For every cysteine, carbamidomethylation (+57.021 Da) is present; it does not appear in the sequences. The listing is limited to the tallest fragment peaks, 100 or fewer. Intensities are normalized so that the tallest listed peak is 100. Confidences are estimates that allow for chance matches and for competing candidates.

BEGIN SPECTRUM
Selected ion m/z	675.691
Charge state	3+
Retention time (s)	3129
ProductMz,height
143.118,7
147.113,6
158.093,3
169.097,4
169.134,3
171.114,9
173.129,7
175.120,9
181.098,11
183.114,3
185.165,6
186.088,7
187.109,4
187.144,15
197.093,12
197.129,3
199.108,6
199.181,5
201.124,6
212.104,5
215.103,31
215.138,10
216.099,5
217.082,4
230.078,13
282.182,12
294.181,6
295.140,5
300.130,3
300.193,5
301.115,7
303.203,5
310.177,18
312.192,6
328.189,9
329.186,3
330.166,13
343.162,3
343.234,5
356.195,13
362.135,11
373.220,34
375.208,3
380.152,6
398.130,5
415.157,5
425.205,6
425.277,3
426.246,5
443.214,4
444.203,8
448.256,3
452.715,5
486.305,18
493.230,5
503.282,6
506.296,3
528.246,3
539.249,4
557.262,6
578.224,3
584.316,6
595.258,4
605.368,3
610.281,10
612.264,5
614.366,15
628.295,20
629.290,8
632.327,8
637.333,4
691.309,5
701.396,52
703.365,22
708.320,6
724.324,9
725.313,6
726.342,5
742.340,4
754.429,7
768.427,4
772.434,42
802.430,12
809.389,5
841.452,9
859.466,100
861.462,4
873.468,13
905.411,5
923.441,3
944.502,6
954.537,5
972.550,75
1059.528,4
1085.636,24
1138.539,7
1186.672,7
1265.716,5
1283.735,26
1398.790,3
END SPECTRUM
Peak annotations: 175.120 is y1 +R, 373.220 is y3 +PT, 486.305 is y4 +L, 614.366 is y5 +Q, 701.396 is y6 +S, 772.434 is y7 +A, 859.466 is y8 +S, 972.550 is y9 +L, 1085.636 is y10 +I, 1283.735 is y12 +PT, 215.103 is b2 +[+42.0106]-AT, 328.189 is b3 +L, 443.214 is b4 +D, 557.262 is b5 +N, 628.295 is b6 +A, 742.340 is b7 +N, 158.093 is y1-NH3, 356.195 is y3-NH3, 754.429 is y7-H2O, 841.452 is y8-H2O, 954.537 is y9-H2O, 1265.716 is y12-H2O, 197.093 is b2-H2O, 310.177 is b3-H2O, 425.205 is b4-H2O, 539.249 is b5-H2O, 610.281 is b6-H2O, 724.324 is b7-H2O, 725.313 is b7-NH3, 187.109 is a2, 300.193 is a3, 171.114 is int. PT-CO, 173.129 is int. LS-CO, 181.098 is int. PT-H2O, 183.114 is int. LS-H2O, 186.088 is int. NA, 187.144 is int. TL-CO, 197.129 is int. TL-H2O, 199.108 is int. PT, 201.124 is int. LS, 212.104 is int. NP, 215.138 is int. TL, 216.099 is int. SQ, 230.078 is int. DN, 294.181 is int. PTI-H2O, 300.130 is int. NAN, 301.115 is int. DNA, 312.192 is int. PTI, 329.186 is int. SQL, 330.166 is int. TLD, 343.162 is int. LDN, 415.157 is int. DNAN, 425.277 is int. PTIL
Top candidate: [+42.0106]-ATLDNANPTILSASQLPTR
Probability correct: 99%
Lower-ranked matches: none found
Formula: C86H145N25O31
Monoisotopic mass: 2024.0538 Da
Bonds covered: 15 of 18
Protein: Uncharacterized protein (FUG_LOCUS89505, A0A2H3GMZ2)
Position in protein: 2-20
Organism: Gibberella zeae
Observed mass: 2024.051 Da
Likely co-fragmented peptide: DTYLFGGVNDAAVAEAEGVK/3 at m/z 676.00, with 147.113 is y1, 217.082 is b2, 303.203 is y3, 493.230 is b4, 503.282 is y5, 632.327 is y6, 703.365 is y7, 802.430 is y8, 873.468 is y9, 944.502 is y10, 1059.528 is y11

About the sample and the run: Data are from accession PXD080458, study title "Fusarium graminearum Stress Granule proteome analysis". The analysed material came from Fusarium graminearum. Sample details: extract: stress granule-enriched fraction. Digestion enzyme: trypsin. Measured on Q Exactive.